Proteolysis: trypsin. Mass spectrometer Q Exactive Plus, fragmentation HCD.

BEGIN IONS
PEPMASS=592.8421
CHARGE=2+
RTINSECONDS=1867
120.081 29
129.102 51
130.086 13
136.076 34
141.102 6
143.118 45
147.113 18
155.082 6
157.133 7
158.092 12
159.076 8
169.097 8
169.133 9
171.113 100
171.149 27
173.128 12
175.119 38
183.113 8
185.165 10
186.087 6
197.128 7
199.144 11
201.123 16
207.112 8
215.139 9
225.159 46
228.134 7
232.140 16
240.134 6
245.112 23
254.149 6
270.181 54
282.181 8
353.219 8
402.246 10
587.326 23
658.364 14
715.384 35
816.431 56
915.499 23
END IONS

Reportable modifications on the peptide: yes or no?
No modifications to list.

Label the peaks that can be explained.
y(1) (175.12) | y(2) (232.14) | y(4) (402.25) | y(6) (587.33) | y(7) (658.36) | y(8) (715.38) | y(9) (816.43) | y(10) (915.50) | b(2) (171.11) | b(3) (270.18) | y(1)-NH3 (158.09) | a(2) (143.12) | internal TG (159.08) | internal VV-CO (171.15) | internal VT-CO (173.13) | internal VT-H2O (183.11) | internal GQ (186.09) | internal VV (199.14) | internal VT (201.12) | internal GIG (228.13)

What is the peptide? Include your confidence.
VAVVTGAGQGIGR - very strong

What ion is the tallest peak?
m/z 171.113 is identified as b(2), representing the first 2 residues (VA), charge 1+.